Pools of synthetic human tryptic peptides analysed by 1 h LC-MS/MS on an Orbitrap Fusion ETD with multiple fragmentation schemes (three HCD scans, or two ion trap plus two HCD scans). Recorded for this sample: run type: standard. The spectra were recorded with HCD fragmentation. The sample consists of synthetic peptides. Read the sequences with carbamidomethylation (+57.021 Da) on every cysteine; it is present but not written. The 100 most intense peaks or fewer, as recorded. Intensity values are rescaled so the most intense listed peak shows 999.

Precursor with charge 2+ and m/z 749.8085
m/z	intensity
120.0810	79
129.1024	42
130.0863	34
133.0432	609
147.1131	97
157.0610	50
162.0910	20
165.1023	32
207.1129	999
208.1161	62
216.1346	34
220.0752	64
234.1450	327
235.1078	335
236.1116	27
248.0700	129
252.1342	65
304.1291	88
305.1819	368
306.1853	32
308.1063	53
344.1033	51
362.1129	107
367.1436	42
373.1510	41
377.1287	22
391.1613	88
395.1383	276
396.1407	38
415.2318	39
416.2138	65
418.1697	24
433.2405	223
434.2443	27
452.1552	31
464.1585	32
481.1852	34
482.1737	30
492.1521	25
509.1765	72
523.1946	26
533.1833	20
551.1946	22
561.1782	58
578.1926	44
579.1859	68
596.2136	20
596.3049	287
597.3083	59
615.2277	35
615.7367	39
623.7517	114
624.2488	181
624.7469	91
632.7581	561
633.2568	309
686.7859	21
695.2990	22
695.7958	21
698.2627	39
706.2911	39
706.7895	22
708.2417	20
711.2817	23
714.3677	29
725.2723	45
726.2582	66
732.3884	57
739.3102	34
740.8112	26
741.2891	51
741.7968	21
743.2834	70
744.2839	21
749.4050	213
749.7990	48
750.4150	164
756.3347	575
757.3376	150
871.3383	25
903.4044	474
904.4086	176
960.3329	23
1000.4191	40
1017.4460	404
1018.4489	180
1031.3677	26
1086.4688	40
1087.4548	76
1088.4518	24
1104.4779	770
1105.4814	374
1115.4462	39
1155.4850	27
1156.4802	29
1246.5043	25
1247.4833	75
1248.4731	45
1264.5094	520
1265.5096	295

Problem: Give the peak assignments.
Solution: y1 at 147.1131 | y2 at 234.1450 | y3 at 305.1819 | y4 at 433.2405 | y5 at 596.3049 | y6 at 756.3347 | y7 at 903.4044 | y8 at 1017.4460 | y9 at 1104.4779 | y10 at 1264.5094 | y10++ at 632.7581 | y11++ at 706.2911 | b2 at 235.1078 | b3 at 395.1383 | b4 at 482.1737 | b5 at 596.2136 | b6 at 743.2834 | y1-H2O at 129.1024 | y1-NH3 at 130.0863 | y2-H2O at 216.1346 | y4-H2O at 415.2318 | y4-NH3 at 416.2138 | y6-NH3 at 739.3102 | y8-NH3 at 1000.4191 | y9-H2O at 1086.4688 | y9-NH3 at 1087.4548 | y10-H2O at 1246.5043 | y10-H2O++ at 623.7517 | y10-NH3++ at 624.2488 | b3-H2O at 377.1287 | b4-H2O at 464.1585 | b5-NH3 at 579.1859 | b6-H2O at 725.2723 | b6-NH3 at 726.2582 | a2 at 207.1129 | a3 at 367.1436 | parent-NH3++ at 741.2891 | internal CS-CO at 220.0752 | internal CS at 248.0700 | internal FC at 308.1063 | internal CSN-H2O at 344.1033 | internal CSN at 362.1129 | internal CYQA at 523.1946 | imm. F at 120.0810 | imm. C(cam) at 133.0432 | a2 isotope at 208.1161 | b2 isotope at 236.1116 | y3 isotope at 306.1853 | b3 isotope at 396.1407 | y4 isotope at 434.2443 | y5 isotope at 597.3083 | y10-NH3++ isotope at 624.7469 | y10++ isotope at 633.2568 | y11++ isotope at 706.7895 | parent-NH3++ isotope at 741.7968 | b6 isotope at 744.2839 | y6 isotope at 757.3376 | y7 isotope at 904.4086 | y8 isotope at 1018.4489 | y9-NH3 isotope at 1088.4518 | y9 isotope at 1105.4814 | y10 isotope at 1265.5096

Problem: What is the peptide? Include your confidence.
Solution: SFCSNFCYQASK - 99%

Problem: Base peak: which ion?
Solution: The annotation at m/z 207.1129 is a2, which stands for the first 2 residues (SF), charge 1+, minus CO.

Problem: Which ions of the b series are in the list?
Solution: b2, b3, b4, b5 and b6.

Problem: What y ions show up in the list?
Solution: y1, y2, y3, y4, y5, y6, y7, y8, y9, y10 and y11.

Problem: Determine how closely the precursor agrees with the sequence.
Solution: The calculated m/z comes out at 749.8081, for an error of +0.5 ppm.